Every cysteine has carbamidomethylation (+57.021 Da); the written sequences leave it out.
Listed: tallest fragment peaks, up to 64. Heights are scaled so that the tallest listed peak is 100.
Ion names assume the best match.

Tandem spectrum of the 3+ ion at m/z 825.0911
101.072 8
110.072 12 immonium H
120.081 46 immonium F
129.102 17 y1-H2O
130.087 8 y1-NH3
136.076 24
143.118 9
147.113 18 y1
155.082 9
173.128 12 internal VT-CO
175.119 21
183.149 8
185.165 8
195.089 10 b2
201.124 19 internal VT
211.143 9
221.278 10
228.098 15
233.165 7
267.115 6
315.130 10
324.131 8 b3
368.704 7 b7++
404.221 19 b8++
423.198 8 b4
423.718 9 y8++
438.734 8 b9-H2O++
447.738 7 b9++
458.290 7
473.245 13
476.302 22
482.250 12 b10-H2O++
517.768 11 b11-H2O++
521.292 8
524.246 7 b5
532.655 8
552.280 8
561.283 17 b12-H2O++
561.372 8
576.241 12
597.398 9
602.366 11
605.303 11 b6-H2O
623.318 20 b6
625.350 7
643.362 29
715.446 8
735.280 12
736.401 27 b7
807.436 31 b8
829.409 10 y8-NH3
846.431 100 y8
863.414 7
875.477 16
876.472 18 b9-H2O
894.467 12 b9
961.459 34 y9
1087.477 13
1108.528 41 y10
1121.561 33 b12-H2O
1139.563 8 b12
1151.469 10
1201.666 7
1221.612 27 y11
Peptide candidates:
- GHEVTVLASSASILFDPN[Deamidated]DASTLK | confident
PTMs: deamidation on N18; Chemical formula: C108H173N27O39; Monoisotopic mass: 2472.2384 Da; Precursor error: +5.3 ppm; Organism: Homo sapiens; Precursor neutral mass: 2472.251 Da

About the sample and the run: The sample was taken from Homo sapiens. The sample: material: liver tissue; method: LC-MS/MS, Q Exactive HF. The protease here was trypsin. Tandem mass spectra were obtained by HCD.